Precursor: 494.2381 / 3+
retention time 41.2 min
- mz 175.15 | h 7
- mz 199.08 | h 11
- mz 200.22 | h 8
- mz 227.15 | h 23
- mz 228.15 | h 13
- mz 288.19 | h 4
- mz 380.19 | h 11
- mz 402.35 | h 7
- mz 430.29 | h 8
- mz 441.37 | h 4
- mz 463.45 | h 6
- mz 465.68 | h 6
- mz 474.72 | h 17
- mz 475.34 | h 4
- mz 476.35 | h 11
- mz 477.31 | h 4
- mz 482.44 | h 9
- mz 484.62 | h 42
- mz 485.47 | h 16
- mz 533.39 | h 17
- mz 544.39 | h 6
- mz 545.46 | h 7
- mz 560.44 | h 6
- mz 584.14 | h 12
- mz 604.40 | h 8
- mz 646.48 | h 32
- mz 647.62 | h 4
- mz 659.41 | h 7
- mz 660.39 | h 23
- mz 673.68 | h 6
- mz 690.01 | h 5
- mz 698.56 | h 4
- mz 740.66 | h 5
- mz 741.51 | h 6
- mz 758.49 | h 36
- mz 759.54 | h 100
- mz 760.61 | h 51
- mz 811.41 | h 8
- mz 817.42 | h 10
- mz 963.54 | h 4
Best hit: NSIFADASAAGNQSK (probable, 90%)
Precursor error: -2.0 ppm | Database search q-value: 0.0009 | Residues whose order the peaks leave open: N1-I3, F4-A9, A10-G11, Q13-K15
Labelled peaks: y10(2+) or b10(2+) 474.72 | y5 or b5 533.39 | y12(2+) 584.14 | y4 476.35 | y6 604.40 | b9-H2O(2+) 430.29 | b12(2+) 560.44 | y4 13C 477.31

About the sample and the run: Source species: Bacteroides thetaiotaomicron. The protease used was trypsin. The instrument was LTQ Orbitrap Classic, and the fragmentation method was CID. Fragments were measured at unit resolution, so match them within 0.5 m/z.